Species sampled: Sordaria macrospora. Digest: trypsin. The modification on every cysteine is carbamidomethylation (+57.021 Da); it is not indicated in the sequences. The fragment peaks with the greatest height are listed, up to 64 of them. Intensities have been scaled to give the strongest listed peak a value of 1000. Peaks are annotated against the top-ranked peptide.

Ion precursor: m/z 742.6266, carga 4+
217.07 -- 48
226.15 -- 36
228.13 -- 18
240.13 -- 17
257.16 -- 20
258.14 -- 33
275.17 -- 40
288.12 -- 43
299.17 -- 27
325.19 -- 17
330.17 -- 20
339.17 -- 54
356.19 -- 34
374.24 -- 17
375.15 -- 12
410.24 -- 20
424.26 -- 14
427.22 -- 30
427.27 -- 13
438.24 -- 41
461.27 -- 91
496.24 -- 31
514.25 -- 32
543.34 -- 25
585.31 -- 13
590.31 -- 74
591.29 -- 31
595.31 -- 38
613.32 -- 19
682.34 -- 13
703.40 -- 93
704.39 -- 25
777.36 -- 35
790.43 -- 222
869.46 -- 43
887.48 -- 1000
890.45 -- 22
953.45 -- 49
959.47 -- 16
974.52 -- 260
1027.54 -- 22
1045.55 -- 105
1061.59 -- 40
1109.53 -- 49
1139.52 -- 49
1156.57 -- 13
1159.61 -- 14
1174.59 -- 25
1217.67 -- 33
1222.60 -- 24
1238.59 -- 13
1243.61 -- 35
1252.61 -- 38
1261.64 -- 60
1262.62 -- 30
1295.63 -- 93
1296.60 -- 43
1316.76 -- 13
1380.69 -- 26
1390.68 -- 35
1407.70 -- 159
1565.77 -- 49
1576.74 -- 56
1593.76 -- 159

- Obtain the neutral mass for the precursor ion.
  The calculation (m/z − 1.00728) × 4 returns 2966.477 Da.

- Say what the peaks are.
  y2 +QK: 275.17
y3 +V: 374.24
y4 +S: 461.27
y5 +E: 590.31
y6 +L: 703.40
y7 +S: 790.43
y8 +P: 887.48
y9 +S: 974.52
y10 +A: 1045.55
y11 +E: 1174.59
y24+++: 890.45
b3 +ANI: 299.17
b4 +G: 356.19
b13: 1407.70
b14 +W: 1593.76
y2-H2O: 257.16
y2-NH3: 258.14
y8-H2O: 869.46
y10-H2O: 1027.54
y11-H2O: 1156.57
y12-H2O: 1243.61
b4-NH3: 339.17
b5-NH3: 438.24
b6-NH3: 585.31
b13-NH3: 1390.68
b14-NH3: 1576.74
b17-NH3++: 953.45
internal NI: 228.13
internal SEA: 288.12
internal ISE: 330.17
internal SEAS: 375.15
internal PSLE: 427.22
internal PSLES: 514.25
internal PSLESV: 613.32
internal PQHDLW: 777.36

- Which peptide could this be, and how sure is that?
  ANIGVFTNPQHDLWISEASPSLESVQK
Assignment confidence: very high, 99%

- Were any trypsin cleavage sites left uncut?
  No site was missed.

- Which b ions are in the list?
  b3, b4, b13 and b14.

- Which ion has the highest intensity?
  Assignment for m/z 887.48: y8, i.e. the last 8 residues (PSLESVQK), charge 1+.